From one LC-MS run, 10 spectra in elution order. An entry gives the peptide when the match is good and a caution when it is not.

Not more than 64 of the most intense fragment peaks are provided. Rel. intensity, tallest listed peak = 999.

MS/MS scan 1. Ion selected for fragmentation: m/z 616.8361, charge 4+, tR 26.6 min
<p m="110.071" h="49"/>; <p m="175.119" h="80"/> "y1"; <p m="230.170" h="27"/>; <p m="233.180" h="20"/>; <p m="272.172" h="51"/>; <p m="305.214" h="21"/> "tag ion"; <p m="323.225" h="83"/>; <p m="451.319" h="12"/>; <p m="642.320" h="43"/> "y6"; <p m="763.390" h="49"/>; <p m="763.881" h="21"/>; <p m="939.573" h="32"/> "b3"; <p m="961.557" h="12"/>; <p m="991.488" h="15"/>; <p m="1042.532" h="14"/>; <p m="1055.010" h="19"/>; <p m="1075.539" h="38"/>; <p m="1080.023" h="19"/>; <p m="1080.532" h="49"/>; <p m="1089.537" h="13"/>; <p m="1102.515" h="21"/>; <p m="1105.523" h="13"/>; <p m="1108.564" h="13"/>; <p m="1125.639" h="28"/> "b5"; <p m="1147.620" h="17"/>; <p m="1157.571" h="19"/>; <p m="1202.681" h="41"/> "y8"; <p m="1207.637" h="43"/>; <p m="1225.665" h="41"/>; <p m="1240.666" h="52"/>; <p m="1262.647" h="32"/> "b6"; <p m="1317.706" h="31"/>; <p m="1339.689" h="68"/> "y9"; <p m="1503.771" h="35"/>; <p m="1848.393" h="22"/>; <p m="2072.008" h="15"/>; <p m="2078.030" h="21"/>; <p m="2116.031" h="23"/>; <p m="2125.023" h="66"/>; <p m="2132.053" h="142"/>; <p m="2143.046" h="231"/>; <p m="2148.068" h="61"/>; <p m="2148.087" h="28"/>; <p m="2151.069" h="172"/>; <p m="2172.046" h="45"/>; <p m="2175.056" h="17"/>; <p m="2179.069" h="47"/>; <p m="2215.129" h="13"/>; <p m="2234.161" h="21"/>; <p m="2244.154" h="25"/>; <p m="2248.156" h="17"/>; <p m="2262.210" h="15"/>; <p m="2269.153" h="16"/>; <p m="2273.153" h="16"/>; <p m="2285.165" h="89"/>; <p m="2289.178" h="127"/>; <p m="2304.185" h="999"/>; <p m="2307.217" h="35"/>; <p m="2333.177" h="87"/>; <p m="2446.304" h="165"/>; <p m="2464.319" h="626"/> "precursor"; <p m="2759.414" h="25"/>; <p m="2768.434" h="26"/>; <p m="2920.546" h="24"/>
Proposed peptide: (tmtpro)-SK(tmtpro)DADDQK(tmtpro)PGPSER + a sodium ion in place of a proton (+21.982 Da) (site open)
Est. probability: 40%

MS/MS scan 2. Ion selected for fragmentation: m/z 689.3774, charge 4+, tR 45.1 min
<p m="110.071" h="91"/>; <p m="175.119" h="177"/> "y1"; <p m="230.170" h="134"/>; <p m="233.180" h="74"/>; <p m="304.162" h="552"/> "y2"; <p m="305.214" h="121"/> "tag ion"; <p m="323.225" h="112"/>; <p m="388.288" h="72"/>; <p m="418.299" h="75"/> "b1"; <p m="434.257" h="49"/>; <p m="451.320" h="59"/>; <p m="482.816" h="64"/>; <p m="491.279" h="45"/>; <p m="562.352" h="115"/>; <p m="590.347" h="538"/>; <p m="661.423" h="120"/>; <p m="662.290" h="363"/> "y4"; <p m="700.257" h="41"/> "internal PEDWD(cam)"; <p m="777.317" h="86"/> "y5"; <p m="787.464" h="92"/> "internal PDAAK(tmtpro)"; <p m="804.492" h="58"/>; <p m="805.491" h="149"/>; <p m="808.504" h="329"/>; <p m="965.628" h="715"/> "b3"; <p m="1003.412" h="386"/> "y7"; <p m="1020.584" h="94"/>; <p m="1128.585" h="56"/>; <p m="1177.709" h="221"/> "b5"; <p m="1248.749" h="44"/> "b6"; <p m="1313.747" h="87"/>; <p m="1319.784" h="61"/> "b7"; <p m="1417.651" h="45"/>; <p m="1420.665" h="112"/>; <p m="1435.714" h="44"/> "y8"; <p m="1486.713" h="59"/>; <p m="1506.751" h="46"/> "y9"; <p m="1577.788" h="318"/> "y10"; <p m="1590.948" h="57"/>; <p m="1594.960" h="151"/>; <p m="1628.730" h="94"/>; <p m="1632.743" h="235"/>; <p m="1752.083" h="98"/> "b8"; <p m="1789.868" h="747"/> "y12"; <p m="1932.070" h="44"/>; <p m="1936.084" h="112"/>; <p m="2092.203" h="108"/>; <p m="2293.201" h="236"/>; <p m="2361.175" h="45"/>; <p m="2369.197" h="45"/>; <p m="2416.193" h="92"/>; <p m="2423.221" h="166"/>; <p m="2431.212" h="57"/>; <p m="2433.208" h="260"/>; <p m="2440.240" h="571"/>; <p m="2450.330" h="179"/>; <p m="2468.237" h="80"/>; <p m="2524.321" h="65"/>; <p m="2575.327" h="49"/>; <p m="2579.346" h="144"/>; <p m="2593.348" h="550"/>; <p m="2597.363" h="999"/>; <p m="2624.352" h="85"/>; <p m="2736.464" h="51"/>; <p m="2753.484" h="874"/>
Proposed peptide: (tmtpro)-IK(tmtpro)DPDAAK(tmtpro)PEDWD(cam)ER
Est. probability: 75%

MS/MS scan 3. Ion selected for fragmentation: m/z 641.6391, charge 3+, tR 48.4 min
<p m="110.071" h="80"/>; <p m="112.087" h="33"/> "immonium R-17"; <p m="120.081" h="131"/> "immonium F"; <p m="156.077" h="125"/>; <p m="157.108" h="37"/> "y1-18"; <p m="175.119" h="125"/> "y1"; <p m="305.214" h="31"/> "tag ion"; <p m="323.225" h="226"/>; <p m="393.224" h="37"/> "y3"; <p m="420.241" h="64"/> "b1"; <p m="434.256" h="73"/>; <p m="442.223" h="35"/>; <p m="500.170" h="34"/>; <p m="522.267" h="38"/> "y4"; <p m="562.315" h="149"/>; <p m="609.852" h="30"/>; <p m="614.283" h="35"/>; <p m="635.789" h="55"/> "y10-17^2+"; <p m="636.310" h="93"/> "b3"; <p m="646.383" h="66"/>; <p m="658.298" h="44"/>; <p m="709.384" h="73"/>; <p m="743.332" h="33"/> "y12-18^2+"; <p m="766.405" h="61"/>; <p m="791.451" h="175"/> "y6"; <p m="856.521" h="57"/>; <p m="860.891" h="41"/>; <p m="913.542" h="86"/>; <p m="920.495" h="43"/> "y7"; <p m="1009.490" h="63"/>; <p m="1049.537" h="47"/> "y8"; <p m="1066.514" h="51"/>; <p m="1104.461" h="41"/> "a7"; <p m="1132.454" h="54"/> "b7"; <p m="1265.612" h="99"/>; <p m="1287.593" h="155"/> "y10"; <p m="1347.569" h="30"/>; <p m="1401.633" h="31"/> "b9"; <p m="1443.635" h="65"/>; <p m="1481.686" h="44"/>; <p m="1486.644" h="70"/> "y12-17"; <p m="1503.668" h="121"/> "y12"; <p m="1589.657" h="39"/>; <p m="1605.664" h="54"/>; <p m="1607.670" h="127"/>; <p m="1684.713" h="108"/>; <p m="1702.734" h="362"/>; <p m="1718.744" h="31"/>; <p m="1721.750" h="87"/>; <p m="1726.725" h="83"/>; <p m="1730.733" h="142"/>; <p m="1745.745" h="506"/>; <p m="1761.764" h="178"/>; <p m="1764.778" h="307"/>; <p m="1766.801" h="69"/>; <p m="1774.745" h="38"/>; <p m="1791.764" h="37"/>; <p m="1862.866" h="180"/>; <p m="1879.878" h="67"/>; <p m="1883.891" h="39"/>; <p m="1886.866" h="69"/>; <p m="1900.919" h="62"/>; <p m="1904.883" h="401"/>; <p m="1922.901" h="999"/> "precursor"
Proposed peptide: (tmtpro)-DTDSEEEIREAFR with a sodium ion in place of a proton (+21.982 Da); the site is not settled
Est. probability: 90%

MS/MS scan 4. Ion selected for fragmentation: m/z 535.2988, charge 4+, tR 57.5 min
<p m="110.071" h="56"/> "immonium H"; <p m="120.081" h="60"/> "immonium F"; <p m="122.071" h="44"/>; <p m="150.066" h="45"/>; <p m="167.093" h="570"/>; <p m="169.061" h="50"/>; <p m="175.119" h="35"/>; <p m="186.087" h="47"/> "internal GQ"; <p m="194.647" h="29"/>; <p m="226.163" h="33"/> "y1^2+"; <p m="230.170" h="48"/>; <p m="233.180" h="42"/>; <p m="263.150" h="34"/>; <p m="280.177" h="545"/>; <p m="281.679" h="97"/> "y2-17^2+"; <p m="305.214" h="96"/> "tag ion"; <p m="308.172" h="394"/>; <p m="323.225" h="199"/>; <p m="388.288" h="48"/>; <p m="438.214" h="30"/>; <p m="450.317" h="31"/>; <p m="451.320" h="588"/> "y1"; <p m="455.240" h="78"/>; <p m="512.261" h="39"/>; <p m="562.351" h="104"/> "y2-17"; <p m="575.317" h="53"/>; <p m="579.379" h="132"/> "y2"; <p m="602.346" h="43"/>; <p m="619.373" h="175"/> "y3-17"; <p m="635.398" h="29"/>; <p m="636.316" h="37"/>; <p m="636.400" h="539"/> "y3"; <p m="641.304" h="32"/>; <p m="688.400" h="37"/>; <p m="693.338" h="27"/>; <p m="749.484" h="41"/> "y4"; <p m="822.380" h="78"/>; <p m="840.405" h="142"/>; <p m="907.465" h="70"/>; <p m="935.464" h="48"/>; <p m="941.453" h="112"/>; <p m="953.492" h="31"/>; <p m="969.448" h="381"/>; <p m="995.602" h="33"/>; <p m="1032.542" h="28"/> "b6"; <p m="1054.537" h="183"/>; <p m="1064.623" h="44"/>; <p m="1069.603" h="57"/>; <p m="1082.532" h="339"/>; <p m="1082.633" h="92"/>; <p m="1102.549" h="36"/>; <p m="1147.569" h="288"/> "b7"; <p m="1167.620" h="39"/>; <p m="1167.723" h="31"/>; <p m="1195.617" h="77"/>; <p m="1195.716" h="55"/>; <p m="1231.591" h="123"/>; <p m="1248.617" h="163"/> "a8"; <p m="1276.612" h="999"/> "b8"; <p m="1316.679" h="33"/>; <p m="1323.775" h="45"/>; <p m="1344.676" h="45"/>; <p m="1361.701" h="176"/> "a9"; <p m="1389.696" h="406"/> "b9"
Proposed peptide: (tmtpro)-H(cam)IFGESDELIGQK(tmtpro)
Est. probability: 65%

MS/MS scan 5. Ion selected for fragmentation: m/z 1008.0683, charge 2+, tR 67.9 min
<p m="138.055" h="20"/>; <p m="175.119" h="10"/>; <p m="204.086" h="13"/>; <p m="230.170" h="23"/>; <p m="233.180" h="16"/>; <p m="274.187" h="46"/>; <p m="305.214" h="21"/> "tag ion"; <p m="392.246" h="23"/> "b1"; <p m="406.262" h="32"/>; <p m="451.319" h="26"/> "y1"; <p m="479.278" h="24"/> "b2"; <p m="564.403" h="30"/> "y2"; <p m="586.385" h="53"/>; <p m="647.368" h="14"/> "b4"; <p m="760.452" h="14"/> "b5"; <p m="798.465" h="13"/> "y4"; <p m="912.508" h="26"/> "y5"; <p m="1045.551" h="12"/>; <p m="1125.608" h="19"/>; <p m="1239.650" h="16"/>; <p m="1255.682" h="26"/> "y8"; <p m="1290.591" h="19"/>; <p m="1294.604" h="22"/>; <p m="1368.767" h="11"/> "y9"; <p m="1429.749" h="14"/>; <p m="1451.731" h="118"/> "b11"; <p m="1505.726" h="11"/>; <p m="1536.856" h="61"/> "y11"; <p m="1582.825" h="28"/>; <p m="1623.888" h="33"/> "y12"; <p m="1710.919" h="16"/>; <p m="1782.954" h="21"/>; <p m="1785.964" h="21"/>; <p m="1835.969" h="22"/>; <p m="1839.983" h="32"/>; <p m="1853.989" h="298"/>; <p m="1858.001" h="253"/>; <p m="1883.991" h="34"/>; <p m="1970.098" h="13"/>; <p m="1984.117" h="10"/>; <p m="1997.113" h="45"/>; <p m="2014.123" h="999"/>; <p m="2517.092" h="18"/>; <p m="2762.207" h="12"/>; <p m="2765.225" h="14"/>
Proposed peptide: (tmtpro)-SSPAITLENPDIK(tmtpro), carrying a sodium ion in place of a proton (+21.982 Da) at an undetermined site
Est. probability: 90%

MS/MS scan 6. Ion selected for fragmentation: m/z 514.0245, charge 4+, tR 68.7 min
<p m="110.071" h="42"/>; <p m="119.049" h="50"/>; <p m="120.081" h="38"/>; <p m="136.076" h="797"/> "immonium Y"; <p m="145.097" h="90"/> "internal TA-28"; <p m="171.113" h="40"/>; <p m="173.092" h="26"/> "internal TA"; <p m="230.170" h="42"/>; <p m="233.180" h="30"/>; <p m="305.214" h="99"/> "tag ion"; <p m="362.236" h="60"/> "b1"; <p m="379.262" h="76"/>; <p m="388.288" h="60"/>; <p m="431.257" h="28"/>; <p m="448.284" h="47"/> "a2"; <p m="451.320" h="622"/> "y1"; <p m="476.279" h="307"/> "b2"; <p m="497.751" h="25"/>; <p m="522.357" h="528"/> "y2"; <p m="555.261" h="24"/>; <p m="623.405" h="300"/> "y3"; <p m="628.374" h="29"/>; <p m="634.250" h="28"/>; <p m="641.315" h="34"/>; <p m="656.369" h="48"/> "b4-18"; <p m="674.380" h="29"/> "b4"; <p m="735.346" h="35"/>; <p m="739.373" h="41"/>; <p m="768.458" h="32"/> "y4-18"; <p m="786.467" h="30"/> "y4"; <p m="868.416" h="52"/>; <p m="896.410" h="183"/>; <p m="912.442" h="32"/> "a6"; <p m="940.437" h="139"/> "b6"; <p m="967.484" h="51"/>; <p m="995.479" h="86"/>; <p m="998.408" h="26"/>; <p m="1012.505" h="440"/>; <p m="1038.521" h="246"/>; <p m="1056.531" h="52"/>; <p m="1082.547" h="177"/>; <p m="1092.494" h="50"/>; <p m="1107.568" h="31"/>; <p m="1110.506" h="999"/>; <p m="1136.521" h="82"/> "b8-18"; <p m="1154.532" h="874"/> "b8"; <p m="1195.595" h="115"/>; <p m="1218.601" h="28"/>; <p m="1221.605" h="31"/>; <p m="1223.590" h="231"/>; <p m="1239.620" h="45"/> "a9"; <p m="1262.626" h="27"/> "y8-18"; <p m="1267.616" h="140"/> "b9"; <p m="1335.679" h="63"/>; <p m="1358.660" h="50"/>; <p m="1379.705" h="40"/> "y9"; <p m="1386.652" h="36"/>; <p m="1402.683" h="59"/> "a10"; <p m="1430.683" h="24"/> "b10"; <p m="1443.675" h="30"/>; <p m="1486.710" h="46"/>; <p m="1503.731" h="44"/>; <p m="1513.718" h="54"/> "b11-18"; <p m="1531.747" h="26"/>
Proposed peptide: (tmtpro)-GNPTVEVDLYTAK(tmtpro) and a calcium ion in place of two protons (+37.947 Da), position not fixed by the fragments
Est. probability: 90%

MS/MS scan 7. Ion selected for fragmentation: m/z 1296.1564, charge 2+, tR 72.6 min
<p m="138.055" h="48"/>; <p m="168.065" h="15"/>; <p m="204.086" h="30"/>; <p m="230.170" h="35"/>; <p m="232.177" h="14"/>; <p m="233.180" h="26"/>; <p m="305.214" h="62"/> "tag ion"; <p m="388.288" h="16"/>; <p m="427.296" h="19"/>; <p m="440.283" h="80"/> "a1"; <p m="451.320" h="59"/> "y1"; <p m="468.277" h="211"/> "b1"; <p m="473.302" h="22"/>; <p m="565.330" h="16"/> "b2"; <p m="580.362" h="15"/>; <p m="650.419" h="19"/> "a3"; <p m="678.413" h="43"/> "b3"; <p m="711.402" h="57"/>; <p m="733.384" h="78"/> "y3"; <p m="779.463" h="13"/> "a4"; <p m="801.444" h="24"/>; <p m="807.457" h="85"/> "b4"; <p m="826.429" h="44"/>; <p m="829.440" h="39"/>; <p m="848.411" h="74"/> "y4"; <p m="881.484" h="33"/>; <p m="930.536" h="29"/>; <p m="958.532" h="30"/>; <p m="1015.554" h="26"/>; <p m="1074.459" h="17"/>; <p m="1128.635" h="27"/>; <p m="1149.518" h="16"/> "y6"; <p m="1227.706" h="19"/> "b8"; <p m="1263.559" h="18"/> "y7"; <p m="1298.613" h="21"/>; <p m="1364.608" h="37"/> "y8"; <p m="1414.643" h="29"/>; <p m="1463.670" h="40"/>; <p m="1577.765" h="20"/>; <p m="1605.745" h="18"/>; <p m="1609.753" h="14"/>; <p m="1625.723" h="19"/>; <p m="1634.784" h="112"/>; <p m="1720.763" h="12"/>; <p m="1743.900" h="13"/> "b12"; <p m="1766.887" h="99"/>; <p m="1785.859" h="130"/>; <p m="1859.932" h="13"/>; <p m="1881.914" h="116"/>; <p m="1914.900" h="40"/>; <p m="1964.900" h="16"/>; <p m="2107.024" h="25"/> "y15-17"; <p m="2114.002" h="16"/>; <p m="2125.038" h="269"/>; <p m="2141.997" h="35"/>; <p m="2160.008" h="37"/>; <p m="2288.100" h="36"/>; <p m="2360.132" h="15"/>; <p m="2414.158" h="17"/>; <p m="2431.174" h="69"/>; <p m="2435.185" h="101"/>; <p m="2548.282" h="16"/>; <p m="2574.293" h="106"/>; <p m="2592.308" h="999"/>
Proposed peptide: (tmtpro)-YPIEHGIITNWDDMEK(tmtpro) and a sodium ion in place of a proton (+21.982 Da), position not fixed by the fragments
Est. probability: 90%

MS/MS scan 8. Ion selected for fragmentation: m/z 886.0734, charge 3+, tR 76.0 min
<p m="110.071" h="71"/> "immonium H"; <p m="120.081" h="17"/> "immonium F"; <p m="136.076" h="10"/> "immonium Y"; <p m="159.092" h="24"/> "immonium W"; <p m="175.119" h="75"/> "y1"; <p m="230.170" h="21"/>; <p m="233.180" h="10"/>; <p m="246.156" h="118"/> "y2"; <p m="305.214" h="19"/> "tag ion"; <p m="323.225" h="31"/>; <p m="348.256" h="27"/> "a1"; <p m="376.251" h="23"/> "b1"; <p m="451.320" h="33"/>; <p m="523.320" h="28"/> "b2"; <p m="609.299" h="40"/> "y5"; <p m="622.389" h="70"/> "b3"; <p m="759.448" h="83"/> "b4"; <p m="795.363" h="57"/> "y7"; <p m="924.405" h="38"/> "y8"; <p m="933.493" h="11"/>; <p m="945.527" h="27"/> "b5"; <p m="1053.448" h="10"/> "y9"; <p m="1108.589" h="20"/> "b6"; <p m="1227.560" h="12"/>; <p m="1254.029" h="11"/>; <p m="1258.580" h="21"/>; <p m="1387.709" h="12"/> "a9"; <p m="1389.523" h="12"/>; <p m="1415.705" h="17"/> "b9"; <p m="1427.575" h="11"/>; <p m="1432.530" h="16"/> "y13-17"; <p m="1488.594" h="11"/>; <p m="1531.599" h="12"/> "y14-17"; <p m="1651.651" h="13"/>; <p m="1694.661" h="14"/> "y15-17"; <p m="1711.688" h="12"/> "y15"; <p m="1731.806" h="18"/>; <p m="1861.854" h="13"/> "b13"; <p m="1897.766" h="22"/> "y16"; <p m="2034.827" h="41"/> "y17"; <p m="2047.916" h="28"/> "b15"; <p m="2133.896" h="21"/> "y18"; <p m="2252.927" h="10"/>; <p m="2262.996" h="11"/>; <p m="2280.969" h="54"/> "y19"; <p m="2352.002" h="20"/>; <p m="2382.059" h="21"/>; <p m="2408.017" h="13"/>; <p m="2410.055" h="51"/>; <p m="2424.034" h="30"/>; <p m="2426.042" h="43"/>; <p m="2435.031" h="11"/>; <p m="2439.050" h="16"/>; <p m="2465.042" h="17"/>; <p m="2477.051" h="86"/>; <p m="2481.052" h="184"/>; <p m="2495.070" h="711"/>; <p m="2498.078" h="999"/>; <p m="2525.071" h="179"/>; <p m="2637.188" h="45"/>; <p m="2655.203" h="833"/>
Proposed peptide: (tmtpro)-AFVHWYVGEGMEEGEFSEAR plus a sodium ion in place of a proton (+21.982 Da), site not determined
Est. probability: 90%

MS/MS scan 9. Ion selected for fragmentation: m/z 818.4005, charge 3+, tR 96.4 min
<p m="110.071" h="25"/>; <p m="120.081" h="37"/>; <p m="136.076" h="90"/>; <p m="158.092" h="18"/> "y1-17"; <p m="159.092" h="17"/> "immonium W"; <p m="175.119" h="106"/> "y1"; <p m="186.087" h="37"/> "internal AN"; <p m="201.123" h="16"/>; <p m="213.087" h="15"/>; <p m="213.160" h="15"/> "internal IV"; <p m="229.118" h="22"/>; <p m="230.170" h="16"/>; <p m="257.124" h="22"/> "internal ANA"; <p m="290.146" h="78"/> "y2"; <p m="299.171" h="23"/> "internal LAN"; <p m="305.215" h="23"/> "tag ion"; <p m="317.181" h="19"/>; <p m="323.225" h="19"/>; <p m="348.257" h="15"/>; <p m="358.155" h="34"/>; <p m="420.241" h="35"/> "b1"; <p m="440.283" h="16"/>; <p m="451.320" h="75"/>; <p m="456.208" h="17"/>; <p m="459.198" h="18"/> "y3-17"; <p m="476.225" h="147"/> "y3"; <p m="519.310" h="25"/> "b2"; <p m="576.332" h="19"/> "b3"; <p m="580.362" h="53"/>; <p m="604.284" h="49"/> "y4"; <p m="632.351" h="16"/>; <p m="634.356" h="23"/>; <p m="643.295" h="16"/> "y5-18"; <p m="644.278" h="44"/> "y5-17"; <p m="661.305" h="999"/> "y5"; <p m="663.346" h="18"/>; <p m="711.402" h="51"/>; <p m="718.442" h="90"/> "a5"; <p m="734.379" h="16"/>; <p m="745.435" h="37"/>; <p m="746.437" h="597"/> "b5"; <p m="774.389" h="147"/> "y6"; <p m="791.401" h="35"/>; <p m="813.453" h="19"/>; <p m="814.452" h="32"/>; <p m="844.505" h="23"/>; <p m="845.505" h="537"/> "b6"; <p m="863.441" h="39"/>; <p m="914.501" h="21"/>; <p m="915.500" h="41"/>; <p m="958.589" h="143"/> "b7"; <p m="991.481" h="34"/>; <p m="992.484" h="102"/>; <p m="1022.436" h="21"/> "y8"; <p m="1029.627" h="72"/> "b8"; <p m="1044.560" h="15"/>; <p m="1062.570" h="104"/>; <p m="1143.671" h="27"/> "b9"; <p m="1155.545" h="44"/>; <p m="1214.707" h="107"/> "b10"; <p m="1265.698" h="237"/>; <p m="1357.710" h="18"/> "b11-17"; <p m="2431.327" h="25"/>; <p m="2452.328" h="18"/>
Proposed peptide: (tmtpro)-DVGGIVLANAC(cam)GPC(triox)IGQWDR
Est. probability: 90%
Mass error: -0.1 ppm

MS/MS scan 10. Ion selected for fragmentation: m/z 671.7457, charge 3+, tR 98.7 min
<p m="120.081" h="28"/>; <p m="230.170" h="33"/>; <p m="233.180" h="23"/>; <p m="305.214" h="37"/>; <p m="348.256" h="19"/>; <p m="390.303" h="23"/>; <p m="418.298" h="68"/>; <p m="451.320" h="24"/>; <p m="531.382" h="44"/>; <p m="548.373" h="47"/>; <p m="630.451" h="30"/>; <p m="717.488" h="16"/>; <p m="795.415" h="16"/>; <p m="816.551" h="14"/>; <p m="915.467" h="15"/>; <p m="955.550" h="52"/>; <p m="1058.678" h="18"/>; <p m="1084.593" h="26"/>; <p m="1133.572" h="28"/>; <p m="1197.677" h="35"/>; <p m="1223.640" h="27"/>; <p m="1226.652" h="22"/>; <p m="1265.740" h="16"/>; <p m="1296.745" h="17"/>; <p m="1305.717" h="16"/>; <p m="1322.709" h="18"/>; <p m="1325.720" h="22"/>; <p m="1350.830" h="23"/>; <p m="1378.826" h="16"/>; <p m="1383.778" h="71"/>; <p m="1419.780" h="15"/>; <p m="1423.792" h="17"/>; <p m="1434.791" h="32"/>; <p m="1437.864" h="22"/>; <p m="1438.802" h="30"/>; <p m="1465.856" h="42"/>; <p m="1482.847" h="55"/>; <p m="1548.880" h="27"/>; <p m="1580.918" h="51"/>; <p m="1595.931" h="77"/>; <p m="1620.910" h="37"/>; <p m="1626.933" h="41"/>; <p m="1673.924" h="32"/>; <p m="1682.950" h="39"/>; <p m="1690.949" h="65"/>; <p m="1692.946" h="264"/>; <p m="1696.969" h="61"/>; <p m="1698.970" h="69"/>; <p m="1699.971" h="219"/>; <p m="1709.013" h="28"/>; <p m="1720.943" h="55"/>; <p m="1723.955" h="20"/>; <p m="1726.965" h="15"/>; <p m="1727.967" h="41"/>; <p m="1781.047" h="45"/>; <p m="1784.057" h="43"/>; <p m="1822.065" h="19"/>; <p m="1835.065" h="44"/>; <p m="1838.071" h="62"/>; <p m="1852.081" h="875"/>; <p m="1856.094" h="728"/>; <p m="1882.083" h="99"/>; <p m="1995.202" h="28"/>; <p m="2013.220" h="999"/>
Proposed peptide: no confident match

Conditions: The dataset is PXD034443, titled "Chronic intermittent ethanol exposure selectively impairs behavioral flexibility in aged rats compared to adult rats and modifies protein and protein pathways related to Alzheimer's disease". Taxonomy: Rattus norvegicus. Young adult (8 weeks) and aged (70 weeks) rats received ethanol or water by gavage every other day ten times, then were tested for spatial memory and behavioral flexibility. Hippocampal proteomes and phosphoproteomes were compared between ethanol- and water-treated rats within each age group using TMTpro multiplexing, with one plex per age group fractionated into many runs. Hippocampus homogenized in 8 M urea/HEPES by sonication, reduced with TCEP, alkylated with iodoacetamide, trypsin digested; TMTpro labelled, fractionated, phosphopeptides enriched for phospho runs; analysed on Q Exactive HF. Experimental condition: material: hippocampus; time: aged (70 weeks old at start); tmt mix: ethanol gavage and water gavage rats; fraction: 24. Proteins were proteolysed with trypsin. Spectra were acquired on Q Exactive HF.